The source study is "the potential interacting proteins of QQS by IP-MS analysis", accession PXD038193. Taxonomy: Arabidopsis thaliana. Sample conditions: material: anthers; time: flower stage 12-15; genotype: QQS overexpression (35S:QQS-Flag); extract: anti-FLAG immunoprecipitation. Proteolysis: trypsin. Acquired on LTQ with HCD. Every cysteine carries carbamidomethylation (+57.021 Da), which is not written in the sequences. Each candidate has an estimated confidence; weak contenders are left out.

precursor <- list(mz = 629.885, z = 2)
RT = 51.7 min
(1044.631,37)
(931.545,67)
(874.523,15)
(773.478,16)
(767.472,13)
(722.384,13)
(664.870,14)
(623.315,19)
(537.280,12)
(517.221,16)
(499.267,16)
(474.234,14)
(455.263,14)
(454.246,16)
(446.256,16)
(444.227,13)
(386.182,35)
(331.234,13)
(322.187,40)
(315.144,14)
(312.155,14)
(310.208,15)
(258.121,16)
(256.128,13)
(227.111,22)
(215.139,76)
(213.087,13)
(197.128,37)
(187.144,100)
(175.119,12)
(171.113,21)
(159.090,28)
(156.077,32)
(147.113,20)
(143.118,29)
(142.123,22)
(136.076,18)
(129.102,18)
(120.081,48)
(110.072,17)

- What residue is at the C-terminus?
  Lysine (K).

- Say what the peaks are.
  [(129.102, "y1-18"), (143.118, "internal IG-28"), (147.113, "y1"), (171.113, "internal IG"), (187.144, "a2"), (197.128, "b2-18"), (215.139, "b2"), (310.208, "b3-18"), (331.234, "y3"), (773.478, "y7"), (874.523, "y8"), (931.545, "y9"), (1044.631, "y10")]

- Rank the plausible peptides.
  ITIGTTLLDAIK
P(correct): 0.99
Also possible: none